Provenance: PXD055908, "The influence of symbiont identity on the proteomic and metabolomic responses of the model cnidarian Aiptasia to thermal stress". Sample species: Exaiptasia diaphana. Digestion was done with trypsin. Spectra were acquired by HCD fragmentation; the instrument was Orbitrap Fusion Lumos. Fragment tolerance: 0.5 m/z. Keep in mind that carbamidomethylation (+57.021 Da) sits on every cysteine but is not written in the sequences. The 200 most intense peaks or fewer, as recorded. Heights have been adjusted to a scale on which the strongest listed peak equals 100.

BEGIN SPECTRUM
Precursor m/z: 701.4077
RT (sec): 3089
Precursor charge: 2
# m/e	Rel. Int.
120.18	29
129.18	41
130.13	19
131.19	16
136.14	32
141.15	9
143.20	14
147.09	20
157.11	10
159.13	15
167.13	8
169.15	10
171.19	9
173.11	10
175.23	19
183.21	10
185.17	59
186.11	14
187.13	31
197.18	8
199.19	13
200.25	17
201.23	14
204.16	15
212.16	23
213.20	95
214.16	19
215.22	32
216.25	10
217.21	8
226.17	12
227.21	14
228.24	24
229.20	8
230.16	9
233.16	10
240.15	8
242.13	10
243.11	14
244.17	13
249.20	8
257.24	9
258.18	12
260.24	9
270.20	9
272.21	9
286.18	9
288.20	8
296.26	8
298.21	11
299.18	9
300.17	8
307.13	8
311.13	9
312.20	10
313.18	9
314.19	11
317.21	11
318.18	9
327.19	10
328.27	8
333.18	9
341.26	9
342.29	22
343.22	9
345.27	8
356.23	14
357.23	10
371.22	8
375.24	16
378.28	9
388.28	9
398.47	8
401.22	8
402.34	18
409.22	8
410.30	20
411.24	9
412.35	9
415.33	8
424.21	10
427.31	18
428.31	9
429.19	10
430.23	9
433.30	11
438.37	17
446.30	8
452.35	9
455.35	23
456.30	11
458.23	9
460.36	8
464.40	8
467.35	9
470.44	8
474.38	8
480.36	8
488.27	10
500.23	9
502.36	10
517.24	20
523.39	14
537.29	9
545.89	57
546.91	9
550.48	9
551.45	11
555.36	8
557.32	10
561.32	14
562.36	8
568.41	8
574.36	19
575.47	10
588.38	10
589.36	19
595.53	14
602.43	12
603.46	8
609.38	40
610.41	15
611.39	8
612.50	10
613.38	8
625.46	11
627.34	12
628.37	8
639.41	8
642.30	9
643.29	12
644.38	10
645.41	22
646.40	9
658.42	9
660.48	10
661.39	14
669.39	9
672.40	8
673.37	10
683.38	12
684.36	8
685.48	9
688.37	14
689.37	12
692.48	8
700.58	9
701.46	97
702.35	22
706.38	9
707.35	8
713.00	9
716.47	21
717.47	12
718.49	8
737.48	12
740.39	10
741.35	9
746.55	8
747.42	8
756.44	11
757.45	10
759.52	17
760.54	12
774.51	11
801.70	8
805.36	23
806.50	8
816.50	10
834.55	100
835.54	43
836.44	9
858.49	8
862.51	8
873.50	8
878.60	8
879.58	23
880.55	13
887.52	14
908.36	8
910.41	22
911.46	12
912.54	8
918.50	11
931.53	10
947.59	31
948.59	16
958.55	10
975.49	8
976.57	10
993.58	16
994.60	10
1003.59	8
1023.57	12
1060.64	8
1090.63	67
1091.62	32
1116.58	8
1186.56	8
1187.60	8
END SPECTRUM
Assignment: VLVPNYAAGSIIGK (99%)
Elemental formula: C65H108N16O18 | Error: -1.4 ppm | Backbone bonds with an ion: 10 of 13 | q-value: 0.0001 | Organism: Exaiptasia diaphana | Precursor neutral mass: 1400.801 Da | Order not shown by the fragments: V1-L2, G9-I11
Fragment assignments:
y1 147.09
y2 204.16
y3 317.21
y6 574.36
y7 645.41
y8 716.47
y9 879.58
y10 993.58
y11 1090.63
y11^2+ 545.89
b2 213.20
b3 312.20
b4 409.22
b5 523.39
y1-H2O 129.18
y2-NH3 187.13
y9-NH3 862.51
y10-H2O 975.49
b6-NH3 669.39
b7-NH3 740.39
a2 185.17
a6 658.42
p-H2O^2+ 692.48
immonium Y 136.14
y6 iso1 575.47
y7 iso1 646.40
y8 iso1 717.47
y9 iso1 880.55
y10 iso1 994.60
y11 iso1 1091.62